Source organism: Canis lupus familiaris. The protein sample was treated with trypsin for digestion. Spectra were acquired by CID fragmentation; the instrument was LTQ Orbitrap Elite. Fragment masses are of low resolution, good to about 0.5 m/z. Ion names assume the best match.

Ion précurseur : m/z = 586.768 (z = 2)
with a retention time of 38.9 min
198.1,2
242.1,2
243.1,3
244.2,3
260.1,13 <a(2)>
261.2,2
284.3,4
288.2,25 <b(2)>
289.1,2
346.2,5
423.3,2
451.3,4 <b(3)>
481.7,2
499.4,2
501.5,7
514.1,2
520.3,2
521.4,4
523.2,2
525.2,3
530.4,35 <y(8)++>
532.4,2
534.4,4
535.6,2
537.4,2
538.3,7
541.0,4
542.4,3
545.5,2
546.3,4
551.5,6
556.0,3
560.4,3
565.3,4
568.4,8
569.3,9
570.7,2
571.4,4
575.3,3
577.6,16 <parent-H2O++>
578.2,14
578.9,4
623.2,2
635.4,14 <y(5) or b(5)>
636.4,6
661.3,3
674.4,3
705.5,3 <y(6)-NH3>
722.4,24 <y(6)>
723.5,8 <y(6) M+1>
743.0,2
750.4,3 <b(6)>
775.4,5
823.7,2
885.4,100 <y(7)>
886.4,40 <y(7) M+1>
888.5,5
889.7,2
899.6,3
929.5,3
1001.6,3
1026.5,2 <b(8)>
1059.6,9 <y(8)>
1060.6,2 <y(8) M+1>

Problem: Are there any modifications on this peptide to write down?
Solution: Yes, propionamide on C2.

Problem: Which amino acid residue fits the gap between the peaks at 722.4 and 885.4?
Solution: The residue matching the gap of 163.0 is tyrosine (Y), residue mass 163.1.

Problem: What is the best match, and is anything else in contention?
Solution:
1. IC[+71.0371]YSPDFEK (prob. 90%)

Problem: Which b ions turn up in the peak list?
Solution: b2, b3, b6 and b8.

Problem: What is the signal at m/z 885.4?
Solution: m/z 885.4 is labelled y(7), which refers to the last 7 residues (YSPDFEK), charge 1+.

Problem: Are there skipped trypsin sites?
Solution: Count: 0.

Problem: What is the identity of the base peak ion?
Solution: It is y(7) at m/z 885.4: the last 7 residues (YSPDFEK), charge 1+.